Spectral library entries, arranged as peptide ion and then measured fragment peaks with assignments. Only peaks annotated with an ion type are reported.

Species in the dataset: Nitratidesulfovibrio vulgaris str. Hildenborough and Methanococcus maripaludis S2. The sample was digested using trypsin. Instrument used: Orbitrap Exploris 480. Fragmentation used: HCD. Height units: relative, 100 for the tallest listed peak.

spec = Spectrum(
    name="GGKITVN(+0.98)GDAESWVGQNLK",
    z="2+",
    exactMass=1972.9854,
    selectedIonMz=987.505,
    mz=[1618.782, 1517.731, 1418.663, 1303.630, 1246.620, 1131.591, 671.385, 658.380, 559.325, 556.347, 538.338, 457.280, 356.231, 338.220, 285.157, 243.146, 147.113, 129.103],
    intensity=[23, 22, 84, 31, 23, 17, 22, 15, 42, 44, 20, 28, 56, 24, 60, 25, 25, 100],
    label=["y15", "y14", "y13", "y12", "y11", "y10", "b7", "y6", "y5", "b6", "b6-H2O", "b5", "b4", "b4-H2O", "int. VGQ", "b3", "y1", "y1-H2O"]
)
ID confidence: near certain

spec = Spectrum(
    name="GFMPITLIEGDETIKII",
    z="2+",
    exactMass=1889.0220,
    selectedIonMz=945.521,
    mz=[1554.905, 1344.758, 1243.726, 1130.635, 1112.616, 1017.552, 999.538, 888.506, 873.498, 777.952, 760.409, 667.405, 647.324, 538.362, 433.191, 425.280, 373.281, 336.139, 312.192, 294.182, 245.186, 243.136, 242.187, 215.140, 211.144, 205.098, 183.150, 177.103, 120.081, 104.053],
    intensity=[100, 93, 47, 90, 23, 70, 52, 59, 16, 42, 24, 27, 15, 31, 27, 40, 65, 24, 61, 30, 18, 16, 29, 21, 44, 62, 79, 47, 47, 95],
    label=["y14", "y12", "y11", "y10", "y10-H2O", "y9", "y9-H2O", "y8", "b8", "y14++", "b7", "int. PITLIE", "b6", "int. PITLI", "b4", "int. PITL", "y3", "b3", "int. PIT", "int. PIT-H2O", "y2", "int. IE", "int. IK", "int. IT", "int. PI", "b2", "int. PI-CO", "a2", "imm. F", "imm. M"]
)
ID confidence: near certain

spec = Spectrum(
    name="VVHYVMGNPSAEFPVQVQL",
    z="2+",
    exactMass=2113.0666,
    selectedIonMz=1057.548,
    mz=[1628.802, 1627.809, 1431.678, 1284.608, 1155.570, 1137.553, 1084.525, 900.442, 872.444, 830.480, 786.397, 729.377, 683.413, 666.383, 643.306, 642.806, 598.337, 569.279, 552.317, 532.239, 499.270, 487.290, 472.258, 469.278, 424.256, 385.172, 359.228, 356.194, 342.204, 336.204, 325.188, 260.161, 243.133, 242.151, 228.135, 200.140, 197.129, 169.134, 136.076, 120.081, 110.072, 101.071],
    intensity=[13, 11, 76, 56, 19, 12, 12, 94, 14, 20, 19, 26, 58, 11, 14, 14, 43, 9, 23, 12, 39, 12, 14, 12, 40, 14, 15, 12, 16, 25, 100, 34, 44, 54, 48, 14, 33, 16, 12, 26, 20, 19],
    label=["b15 isotope", "b15", "b13", "b12", "b11", "b11-H2O", "b10", "b8", "a8", "y7", "b7", "b6", "y6", "y6-NH3", "b12++ isotope", "b12++", "b5", "b11-H2O++", "int. PVQVQ", "int. PSAEF", "b4", "y4", "int. FPVQ", "y4-H2O", "int. PVQV", "int. PSAE", "y3", "int. QVQ", "y3-NH3", "b3", "int. PVQ", "y2", "y2-NH3", "y2-H2O", "int. VQ", "int. VQ-CO", "int. PV", "int. PV-CO", "imm. Y", "imm. F", "imm. H", "imm. Q"]
)
ID confidence: near certain